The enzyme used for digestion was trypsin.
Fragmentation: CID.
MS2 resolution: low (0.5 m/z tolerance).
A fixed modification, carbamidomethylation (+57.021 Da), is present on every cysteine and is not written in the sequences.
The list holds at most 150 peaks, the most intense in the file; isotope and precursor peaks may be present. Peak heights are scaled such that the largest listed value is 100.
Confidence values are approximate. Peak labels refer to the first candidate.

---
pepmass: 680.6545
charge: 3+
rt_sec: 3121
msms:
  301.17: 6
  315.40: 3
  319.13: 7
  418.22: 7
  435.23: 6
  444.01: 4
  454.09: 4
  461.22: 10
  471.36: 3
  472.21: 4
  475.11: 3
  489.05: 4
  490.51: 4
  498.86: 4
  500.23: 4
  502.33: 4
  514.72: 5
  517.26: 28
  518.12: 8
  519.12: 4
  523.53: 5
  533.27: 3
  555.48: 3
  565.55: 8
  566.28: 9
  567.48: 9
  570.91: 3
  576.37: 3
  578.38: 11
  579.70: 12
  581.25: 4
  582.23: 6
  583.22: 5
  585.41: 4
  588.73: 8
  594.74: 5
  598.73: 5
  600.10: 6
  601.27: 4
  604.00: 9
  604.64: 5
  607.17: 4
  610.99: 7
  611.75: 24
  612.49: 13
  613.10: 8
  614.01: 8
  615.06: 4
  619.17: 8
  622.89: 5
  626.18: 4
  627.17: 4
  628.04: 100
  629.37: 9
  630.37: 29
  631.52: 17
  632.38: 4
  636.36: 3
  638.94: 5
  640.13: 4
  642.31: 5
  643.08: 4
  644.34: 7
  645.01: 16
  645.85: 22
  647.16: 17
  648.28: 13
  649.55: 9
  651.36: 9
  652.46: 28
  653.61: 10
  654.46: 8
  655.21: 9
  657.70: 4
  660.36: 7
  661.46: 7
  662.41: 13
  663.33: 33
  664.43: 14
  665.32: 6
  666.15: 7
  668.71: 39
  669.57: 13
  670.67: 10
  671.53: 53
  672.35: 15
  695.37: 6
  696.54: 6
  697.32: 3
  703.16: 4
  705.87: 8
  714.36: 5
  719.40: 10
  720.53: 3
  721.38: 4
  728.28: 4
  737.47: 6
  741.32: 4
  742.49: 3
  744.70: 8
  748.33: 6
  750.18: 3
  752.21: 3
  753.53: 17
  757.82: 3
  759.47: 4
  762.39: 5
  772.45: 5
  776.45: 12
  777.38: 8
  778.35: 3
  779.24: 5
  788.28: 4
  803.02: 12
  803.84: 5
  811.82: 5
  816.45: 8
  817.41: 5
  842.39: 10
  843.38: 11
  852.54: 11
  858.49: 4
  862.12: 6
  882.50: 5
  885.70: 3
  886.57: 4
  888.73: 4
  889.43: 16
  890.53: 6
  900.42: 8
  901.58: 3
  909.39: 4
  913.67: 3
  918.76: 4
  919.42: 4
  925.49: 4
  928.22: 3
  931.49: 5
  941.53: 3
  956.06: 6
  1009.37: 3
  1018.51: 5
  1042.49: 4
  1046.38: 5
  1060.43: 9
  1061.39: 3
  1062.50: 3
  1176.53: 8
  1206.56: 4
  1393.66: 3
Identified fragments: 319.13 [y(3)], 418.22 [y(4)], 517.26 [y(5)], 630.37 [y(6)], 816.45 [y(7)], 652.46 [y(11)++], 636.36 [b(6)], 737.47 [b(7)], 613.10 [b(11)++], 705.87 [b(12)++], 719.40 [b(7)-H2O], 753.53 [b(13)-H2O++], 803.02 [b(14)-H2O++], 852.54 [b(15)-H2O++], 604.00 [y(10)++ or b(11)-H2O++], 518.12 [y(5) isotope], 720.53 [b(7)-H2O isotope]
Top candidate: EAALHNTPDDCWIVVDGK - 99%
Modified residues: only the fixed ones | Calculated monoisotopic mass: 2038.9418 Da | Explained intensity: 16% | Cleavages seen: 7 of 17 | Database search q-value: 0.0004 | Stretches of unproven order: E1-N6, P8-C11, D16-K18